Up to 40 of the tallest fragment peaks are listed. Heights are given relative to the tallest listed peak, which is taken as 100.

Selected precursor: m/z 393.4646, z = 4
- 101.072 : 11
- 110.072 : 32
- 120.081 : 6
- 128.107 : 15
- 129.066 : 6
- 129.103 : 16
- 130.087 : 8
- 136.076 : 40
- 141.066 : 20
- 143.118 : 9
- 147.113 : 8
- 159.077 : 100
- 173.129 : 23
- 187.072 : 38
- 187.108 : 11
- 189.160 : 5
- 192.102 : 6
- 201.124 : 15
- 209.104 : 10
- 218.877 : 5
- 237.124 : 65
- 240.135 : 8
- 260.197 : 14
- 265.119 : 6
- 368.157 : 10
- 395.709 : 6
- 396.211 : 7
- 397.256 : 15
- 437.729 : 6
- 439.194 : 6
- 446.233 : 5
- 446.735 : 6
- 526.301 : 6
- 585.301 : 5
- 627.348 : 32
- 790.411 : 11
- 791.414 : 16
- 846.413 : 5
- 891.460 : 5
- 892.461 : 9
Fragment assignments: 147.113 is y1 +K, 846.413 is y7, 129.066 is b2 +AG, 129.103 is y1-H2O, 130.087 is y1-NH3, 201.124 is y2-NH3, 101.072 is a2, 110.072 is imm. H, 136.076 is imm. Y
Matches:
1. AGQK[GG]LIDVNHYAK - high, 90%
Modifications: a diglycine remnant of ubiquitin on K4
Theoretical neutral mass: 1569.8263 Da
Precursor error: +1.9 ppm
Explained intensity: 23%
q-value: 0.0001
Protein match: Spectrin alpha chain, non-erythrocytic 1 (SPTAN1, Q13813)
Residues: 634-646
Residues the ladder does not order: A1-G2, Q3-I6, D7-A12

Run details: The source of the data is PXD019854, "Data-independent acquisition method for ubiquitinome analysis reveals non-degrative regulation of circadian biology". Organism: Homo sapiens. Experimental condition: strain: U2OS; material: cells; treatment: MG132 (proteasome inhibitor); dose: 10 µM; time: 4 h; medium: DMEM with 10% fetal bovine serum; extract: diGly (K-ε-GG) antibody enrichment; fraction: pool P1. Digestion was done with trypsin. The peptide ions were fragmented by HCD; the mass spectrometer was Q Exactive.